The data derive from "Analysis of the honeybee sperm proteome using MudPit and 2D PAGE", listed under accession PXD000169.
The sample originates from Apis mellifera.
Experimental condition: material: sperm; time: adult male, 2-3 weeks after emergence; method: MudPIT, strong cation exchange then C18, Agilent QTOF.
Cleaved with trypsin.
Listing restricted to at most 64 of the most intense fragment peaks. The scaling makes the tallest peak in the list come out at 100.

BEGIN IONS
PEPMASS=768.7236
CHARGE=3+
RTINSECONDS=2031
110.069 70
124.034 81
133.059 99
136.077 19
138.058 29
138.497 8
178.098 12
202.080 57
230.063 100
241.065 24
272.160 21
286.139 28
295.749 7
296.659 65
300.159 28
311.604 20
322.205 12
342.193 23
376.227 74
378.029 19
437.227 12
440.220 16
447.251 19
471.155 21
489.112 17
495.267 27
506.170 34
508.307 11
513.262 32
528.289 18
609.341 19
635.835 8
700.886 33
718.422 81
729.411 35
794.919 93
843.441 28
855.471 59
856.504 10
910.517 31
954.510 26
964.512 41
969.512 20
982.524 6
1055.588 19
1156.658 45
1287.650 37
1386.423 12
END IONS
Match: DNFEIVEGLMTTVHAVTATQK
Estimated confidence: 99%
Modifications: none; Formula: C100H162N26O34S; Precursor error: +1.0 ppm; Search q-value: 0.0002; Source protein: Glyceraldehyde-3-phosphate dehydrogenase (410122, A0A088AHC8); Residues: 163-183; Organism: Apis mellifera; Neutral mass: 2303.149 Da; Order not fixed by the main ion series: D1-F3, V6-E7, A15-T17, T19-K21
Assignments: immonium H 110.069, a2 202.080, internal AVT 272.160, internal VEG 286.139, internal EGL 300.159, y3 376.227, y4 447.251, b4 506.170, y10^2+ 528.289, y12-NH3^2+ 635.835, y13^2+ 700.886, y7 718.422, y14^2+ 729.411, y16^2+ 843.441, y8 855.471, y9 954.510, y18^2+ 964.512, y10 1055.588, y11 1156.658, y12 1287.650